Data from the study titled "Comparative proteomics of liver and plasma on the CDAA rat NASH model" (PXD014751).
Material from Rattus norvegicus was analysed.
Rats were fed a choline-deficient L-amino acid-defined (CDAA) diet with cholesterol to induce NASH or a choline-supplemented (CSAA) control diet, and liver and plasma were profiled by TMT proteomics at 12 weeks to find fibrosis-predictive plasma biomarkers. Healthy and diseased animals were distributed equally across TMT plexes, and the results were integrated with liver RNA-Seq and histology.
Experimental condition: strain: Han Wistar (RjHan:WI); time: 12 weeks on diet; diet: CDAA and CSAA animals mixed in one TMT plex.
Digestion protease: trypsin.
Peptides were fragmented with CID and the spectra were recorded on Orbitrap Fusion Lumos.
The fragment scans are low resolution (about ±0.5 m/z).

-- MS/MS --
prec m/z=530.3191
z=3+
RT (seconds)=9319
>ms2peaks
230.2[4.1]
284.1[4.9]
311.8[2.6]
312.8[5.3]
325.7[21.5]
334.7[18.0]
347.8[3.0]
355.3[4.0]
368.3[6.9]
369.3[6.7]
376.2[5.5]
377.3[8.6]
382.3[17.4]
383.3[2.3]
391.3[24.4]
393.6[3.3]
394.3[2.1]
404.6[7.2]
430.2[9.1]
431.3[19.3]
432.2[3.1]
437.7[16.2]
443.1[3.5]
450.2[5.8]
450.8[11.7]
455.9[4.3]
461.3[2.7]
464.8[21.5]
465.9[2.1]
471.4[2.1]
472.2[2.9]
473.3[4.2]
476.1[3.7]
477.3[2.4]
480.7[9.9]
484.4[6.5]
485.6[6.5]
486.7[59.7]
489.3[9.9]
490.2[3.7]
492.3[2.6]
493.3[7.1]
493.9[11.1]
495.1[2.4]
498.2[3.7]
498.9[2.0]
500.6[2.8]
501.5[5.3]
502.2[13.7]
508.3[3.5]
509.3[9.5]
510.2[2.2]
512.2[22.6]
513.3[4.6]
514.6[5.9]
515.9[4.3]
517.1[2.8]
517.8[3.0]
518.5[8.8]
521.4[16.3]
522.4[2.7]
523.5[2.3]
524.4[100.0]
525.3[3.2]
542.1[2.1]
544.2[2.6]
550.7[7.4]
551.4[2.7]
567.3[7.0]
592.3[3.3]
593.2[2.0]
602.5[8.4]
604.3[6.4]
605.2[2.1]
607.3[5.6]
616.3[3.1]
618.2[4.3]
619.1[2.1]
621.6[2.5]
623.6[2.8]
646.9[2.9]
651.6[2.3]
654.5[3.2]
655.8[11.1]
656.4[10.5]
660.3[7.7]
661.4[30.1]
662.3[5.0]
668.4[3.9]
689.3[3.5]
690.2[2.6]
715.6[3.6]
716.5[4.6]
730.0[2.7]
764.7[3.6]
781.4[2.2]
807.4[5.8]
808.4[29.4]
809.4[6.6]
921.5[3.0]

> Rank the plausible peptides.
(tmt)-SIHTLFGDK(tmt)L
How sure: good
Other possibilities: (tmt)-SLHTLFGDK(tmt)L - speculative
Mass alone cannot separate the I and L versions.

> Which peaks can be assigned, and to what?
b4++ (334.7), b5-H2O++ (382.3), b5++ (391.3), b2+ (430.2), b6++ (464.8), b9+++ (486.7), y2+ (489.3), y2+ isotope (490.2), y7++ (512.2), parent-H2O+++ (524.4), b3+ (567.3), y3+ (604.3), y3+ isotope (605.2), y4+ (661.4), y4+ isotope (662.3), b4+ (668.4), b5+ (781.4), y5+ (808.4), y5+ isotope (809.4), y6+ (921.5)